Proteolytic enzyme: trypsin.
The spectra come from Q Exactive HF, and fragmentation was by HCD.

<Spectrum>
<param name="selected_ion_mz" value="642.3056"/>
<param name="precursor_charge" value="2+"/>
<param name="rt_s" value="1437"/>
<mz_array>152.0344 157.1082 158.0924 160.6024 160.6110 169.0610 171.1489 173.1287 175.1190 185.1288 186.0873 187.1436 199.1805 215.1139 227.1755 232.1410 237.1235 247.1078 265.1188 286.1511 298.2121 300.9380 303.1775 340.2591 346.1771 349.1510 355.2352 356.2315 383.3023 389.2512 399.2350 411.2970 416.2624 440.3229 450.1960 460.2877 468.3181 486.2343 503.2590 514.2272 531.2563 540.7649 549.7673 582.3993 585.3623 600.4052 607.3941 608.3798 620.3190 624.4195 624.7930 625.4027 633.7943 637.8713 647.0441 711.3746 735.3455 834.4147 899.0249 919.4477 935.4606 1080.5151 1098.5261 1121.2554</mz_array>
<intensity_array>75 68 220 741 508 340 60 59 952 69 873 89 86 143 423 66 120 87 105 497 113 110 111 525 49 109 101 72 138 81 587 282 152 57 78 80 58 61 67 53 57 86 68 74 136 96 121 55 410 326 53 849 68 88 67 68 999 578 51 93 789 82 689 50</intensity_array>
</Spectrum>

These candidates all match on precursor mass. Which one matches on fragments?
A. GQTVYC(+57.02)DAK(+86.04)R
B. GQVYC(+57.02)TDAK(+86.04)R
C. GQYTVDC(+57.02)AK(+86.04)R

C. Looking at matched b and y ions, we get 7 for A, 6 for B and 12 for C.

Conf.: 90%
Assigned peaks: 735.3455 y5+ | 175.1190 y1+ | 186.0873 b2+ | 935.4606 y7+ | 1098.5261 y8+ | 834.4147 y6+ | 620.3190 y4+ | 169.0610 b2-NH3+ | 158.0924 a2+ | 237.1235 int YT-CO | 349.1510 b3+ | 265.1188 int YT | 247.1078 int YT-H2O | 540.7649 y8-H2O++ | 1080.5151 y8-H2O+ | 389.2512 y2+ | 460.2877 y3+ | 450.1960 b4+ | 633.7943 p-NH3++ | 549.7673 y8++ | 157.1082 y1-H2O+ | 531.2563 b5-H2O+